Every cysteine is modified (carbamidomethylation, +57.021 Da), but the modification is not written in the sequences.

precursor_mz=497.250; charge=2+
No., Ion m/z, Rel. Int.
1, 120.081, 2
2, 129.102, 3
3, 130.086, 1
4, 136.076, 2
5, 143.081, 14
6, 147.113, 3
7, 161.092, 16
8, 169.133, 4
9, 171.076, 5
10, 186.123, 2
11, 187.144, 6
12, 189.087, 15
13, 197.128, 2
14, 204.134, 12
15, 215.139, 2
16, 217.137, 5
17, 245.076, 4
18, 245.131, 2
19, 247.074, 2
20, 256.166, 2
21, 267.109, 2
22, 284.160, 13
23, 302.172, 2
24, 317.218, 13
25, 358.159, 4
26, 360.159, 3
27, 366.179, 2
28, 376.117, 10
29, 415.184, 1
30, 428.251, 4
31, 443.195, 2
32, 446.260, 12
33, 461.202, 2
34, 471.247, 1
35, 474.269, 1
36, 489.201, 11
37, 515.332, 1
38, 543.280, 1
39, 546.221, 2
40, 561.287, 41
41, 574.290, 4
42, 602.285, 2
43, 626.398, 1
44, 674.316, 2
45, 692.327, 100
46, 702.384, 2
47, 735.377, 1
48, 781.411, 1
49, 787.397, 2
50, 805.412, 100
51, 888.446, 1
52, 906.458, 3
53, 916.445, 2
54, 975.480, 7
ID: STLMDELGK
P(correct): 99%
Formula: C41H72N10O16S
Calculated monoisotopic mass: 992.4848 Da
Organism: Schaalia odontolytica
Observed mass: 992.485 Da
Order not fixed by the main ion series: none
Ions assigned:
| m/z | ion |
|---|---|
| 147.113 | y1 |
| 204.134 | y2 |
| 317.218 | y3 |
| 446.260 | y4 |
| 561.287 | y5 |
| 692.327 | y6 |
| 805.412 | y7 |
| 906.458 | y8 |
| 189.087 | b2 |
| 302.172 | b3 |
| 129.102 | y1-H2O |
| 130.086 | y1-NH3 |
| 186.123 | y2-H2O |
| 428.251 | y4-H2O |
| 543.280 | y5-H2O |
| 674.316 | y6-H2O |
| 787.397 | y7-H2O |
| 888.446 | y8-H2O |
| 171.076 | b2-H2O |
| 284.160 | b3-H2O |
| 161.092 | a2 |
| 187.144 | int TL-CO |
| 197.128 | int TL-H2O |
| 215.139 | int TL |
| 217.137 | int LM-CO |
| 245.076 | int DE |
| 245.131 | int LM |
| 247.074 | int MD |
| 358.159 | int DEL |
| 360.159 | int LMD |
| 376.117 | int MDE |
| 415.184 | int DELG |
| 461.202 | int TLMD |
| 489.201 | int LMDE |

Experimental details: Source organism: Schaalia odontolytica. The sample: material: cell wall; medium: brain heart infusion (BHI) broth; time: 24 h growth; extract: mutanolysin-released cell wall proteins. The protein sample was treated with trypsin for digestion. The instrument used was Orbitrap Fusion.